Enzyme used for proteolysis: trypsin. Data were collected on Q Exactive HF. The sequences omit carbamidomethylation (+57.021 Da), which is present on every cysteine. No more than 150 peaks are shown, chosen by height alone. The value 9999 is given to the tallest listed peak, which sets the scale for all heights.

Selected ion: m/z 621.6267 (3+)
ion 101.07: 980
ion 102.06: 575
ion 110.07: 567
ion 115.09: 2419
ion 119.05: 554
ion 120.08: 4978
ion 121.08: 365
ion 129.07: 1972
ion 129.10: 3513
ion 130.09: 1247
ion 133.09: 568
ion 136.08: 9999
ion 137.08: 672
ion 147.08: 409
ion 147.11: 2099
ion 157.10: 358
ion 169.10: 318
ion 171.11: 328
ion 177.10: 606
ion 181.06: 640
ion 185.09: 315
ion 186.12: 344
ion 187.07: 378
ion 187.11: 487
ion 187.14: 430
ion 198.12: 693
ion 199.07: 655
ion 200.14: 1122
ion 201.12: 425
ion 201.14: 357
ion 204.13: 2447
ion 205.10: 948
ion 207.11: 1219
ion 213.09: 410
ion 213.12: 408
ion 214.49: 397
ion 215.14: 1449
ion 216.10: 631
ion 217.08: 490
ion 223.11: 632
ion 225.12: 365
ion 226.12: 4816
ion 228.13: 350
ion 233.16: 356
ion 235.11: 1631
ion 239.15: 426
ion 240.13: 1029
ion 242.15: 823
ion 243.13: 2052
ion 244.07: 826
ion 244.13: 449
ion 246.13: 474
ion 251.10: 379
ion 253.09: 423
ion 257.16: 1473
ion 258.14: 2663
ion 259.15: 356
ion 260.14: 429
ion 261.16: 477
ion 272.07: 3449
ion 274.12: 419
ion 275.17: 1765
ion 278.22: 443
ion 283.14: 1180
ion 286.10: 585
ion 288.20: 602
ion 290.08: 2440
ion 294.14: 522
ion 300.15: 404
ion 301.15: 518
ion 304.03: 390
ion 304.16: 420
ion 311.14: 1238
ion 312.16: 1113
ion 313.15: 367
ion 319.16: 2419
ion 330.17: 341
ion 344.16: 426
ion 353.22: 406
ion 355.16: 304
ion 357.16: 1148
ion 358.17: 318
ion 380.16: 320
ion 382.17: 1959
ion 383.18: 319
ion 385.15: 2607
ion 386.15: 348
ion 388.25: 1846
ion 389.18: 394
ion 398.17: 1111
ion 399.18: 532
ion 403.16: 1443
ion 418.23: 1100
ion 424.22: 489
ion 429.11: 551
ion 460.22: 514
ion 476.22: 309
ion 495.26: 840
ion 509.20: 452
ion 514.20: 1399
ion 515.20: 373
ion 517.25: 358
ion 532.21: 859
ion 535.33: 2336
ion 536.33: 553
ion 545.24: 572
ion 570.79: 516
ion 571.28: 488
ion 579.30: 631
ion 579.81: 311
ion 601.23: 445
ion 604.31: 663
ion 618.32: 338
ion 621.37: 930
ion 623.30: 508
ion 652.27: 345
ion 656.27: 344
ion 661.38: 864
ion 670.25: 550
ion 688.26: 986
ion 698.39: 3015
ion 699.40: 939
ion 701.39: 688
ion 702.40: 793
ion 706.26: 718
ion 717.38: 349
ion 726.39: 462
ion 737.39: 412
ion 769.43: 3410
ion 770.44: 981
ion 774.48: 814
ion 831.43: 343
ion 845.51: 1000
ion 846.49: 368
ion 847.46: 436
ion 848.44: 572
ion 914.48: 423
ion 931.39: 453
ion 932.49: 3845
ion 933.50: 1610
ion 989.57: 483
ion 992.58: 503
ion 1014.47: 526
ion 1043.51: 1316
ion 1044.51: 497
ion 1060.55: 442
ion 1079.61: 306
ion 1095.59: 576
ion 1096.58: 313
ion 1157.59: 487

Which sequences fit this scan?
ECIESSPQYAYFLQK
Match probability: 0.99

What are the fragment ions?
y_1+	147.11
y_2+	275.17
y_3+	388.25
y_4+	535.33
y_5+	698.39
y_6+	769.43
y_7+	932.49
y_8+	1060.55
y_9+	1157.59
y_9++	579.30
b_2+	290.08
b_3+	403.16
b_4+	532.21
b_8+	931.39
y_1-H2O+	129.10
y_1-NH3+	130.09
y_2-H2O+	257.16
y_2-NH3+	258.14
y_9-NH3++	570.79
b_2-H2O+	272.07
b_3-H2O+	385.15
b_4-H2O+	514.20
b_5-H2O+	601.23
b_6-H2O+	688.26
a_1+	102.06
internal SP-CO	157.10
internal SP	185.09
internal PQ-CO	198.12
internal ES-H2O	199.07
internal YA-CO	207.11
internal IE-CO	215.14
internal ES	217.08
internal IE-H2O	225.12
internal PQ	226.12
internal FL-CO	233.16
internal YA	235.11
internal LQ	242.15
internal IE	243.13
internal CI-CO	246.13
internal FL	261.16
internal CI	274.12
internal YF-CO	283.14
internal YF	311.14
internal IES-H2O	312.16
internal SPQ	313.15
internal IES	330.17
internal AYF	382.17
internal YAY	398.17
internal YFL	424.22
internal PQYA	460.22
internal AYFL	495.26
internal YAYF	545.24
imm Q	101.07
imm F	120.08
imm Y	136.08
imm F M+1	121.08
imm Y M+1	137.08
internal IE M+1	244.13
y_2-NH3+ M+1	259.15
internal AYF M+1	383.18
b_3-H2O+ M+1	386.15
b_4-H2O+ M+1	515.20
y_4+ M+1	536.33
y_9-NH3++ M+1	571.28
y_7+ M+1	933.50

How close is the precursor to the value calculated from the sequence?
Against the calculated m/z of 621.6258, the error is +1.4 ppm.

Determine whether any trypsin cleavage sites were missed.
No missed sites.